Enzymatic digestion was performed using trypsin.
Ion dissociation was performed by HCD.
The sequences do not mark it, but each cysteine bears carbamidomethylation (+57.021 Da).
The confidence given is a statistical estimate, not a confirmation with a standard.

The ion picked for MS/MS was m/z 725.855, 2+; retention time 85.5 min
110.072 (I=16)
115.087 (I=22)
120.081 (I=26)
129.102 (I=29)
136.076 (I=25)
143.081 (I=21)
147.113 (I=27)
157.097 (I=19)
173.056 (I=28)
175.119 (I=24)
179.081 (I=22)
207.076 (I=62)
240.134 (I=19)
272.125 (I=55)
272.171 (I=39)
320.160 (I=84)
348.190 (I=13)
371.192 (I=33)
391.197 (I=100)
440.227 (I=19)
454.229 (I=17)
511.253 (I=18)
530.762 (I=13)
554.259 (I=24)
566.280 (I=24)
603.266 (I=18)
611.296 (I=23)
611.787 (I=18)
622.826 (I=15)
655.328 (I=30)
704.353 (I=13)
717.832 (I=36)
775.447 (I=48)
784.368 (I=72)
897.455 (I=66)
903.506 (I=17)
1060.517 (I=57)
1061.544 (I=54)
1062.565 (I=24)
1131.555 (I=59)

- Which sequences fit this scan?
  {"[Carbamyl]-YIAYIESQGAHR": "99%"}

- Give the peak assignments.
  b3 = 391.197; b2 = 320.160; y7 = 784.368; y8 = 897.455; b1 = 207.076; y10 = 1131.555; y9 = 1060.517; y6 = 655.328; imm(Y) = 136.076; y1 = 175.119; b4 = 554.259; y10(2+) = 566.280; a1 = 179.081; y8-18(2+) = 440.227; imm(H) = 110.072; y11(2+) = 622.826; y9(2+) = 530.762; internal IAY = 348.190

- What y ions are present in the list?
  y1, y6, y7, y8, y9, y10 and y11.

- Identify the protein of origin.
  Lysine-specific demethylase 4A (KDM4A, O75164), residues 30 to 41.

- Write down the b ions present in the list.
  b1, b2, b3 and b4.

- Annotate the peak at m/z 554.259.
  The signal at m/z 554.259 is annotated b4: the first 4 residues (YIAY), charge 1+.